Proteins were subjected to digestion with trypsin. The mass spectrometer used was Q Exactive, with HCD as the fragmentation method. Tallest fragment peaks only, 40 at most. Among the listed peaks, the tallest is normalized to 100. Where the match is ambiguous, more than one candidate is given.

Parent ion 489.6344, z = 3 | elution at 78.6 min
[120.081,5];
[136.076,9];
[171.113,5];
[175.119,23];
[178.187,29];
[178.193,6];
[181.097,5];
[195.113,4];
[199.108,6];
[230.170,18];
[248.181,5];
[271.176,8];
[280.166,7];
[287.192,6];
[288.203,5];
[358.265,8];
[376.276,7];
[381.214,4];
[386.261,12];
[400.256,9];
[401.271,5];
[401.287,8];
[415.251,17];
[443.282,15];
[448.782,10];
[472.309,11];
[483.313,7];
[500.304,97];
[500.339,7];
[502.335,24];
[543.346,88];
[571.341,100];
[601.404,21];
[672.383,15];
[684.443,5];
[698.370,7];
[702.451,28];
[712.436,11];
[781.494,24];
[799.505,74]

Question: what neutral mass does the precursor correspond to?
First m/z − 1.00728, then × 3: 1465.881 Da.

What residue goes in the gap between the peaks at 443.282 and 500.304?
The gap equals 57.022 and corresponds to glycine (G), which has a residue mass of 57.021.

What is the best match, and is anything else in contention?
[TMT6plex]-GVGGAPPTVTLLR - 99%

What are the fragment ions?
y1 at 175.119; y2 at 288.203; y3 at 401.287; y4 at 502.335; y5 at 601.404; y6 at 702.451; y7 at 799.505; y7(2+) at 400.256; y8(2+) at 448.782; b1 at 287.192; b2 at 386.261; b3 at 443.282; b4 at 500.304; b5 at 571.341; y2-17 at 271.176; y6-18 at 684.443; y7-18 at 781.494; a2 at 358.265; a4 at 472.309; a5 at 543.346; internal PT-28 at 171.113; internal PT-18 at 181.097; internal PP at 195.113; internal PT at 199.108; cleaved tag at 230.170